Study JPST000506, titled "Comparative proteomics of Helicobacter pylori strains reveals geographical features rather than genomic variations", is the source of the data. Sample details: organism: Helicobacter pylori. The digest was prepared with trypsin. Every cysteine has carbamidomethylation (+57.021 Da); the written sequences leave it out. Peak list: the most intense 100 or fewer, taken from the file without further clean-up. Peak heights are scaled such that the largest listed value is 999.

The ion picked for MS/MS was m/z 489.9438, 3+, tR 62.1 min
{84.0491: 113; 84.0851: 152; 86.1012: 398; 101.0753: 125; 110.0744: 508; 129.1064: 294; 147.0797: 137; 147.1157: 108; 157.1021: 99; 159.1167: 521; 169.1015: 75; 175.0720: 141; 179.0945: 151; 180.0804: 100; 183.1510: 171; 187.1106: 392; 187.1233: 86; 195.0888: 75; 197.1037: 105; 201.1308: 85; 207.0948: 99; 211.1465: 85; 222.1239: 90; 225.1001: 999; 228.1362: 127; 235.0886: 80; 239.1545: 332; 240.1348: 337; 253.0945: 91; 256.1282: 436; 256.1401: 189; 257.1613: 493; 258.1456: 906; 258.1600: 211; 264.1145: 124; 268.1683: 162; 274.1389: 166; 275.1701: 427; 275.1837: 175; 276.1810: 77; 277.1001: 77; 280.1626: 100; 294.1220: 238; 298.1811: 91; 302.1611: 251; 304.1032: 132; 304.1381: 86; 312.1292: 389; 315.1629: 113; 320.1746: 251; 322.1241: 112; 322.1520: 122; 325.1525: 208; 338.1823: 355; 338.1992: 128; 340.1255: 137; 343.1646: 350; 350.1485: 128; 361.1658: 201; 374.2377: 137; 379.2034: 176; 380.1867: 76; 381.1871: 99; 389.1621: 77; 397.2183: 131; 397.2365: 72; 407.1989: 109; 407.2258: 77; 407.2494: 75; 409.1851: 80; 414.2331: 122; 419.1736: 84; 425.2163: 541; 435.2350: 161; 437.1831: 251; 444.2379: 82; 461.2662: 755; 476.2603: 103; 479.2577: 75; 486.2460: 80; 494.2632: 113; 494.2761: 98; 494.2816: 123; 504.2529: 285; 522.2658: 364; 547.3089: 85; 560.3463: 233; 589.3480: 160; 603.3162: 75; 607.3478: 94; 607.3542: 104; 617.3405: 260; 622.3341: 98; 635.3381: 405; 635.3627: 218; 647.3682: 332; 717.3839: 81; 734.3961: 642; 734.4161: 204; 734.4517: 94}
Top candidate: ISHSPLVSSVSVQK, probability 99%
PTMs: none | Formula: C64H110N18O21 | Precursor error: +0.2 ppm | Explained intensity: 42% | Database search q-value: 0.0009 | Protein match: Carbamoyl phosphate synthase small chain (carA, A0A7K1P031) | Organism: Helicobacter pylori | Precursor neutral mass: 1466.810 Da | Order taken from the database: I1-H3
Assignments: 147.12 y1, 256.13 internal VSS-18, 257.16 y2-18, 258.15 y2-17, 274.14 internal VSS, 275.17 y2, 304.14 internal HSP-18, 312.13 internal SHS, 315.16 internal SVQ, 320.17 b3-18, 322.15 internal HSP, 338.18 b3, 374.24 y3, 397.22 a4, 407.20 b4-18, 414.23 internal VSVQ, 425.22 b4, 435.24 internal HSPL, 444.24 y4-17, 461.27 y4, 504.25 b5-18, 522.27 b5, 560.35 y5, 607.35 a6, 617.34 b6-18, 635.36 b6, 647.37 y6, 717.38 y7-17, 734.40 y7, 734.42 b7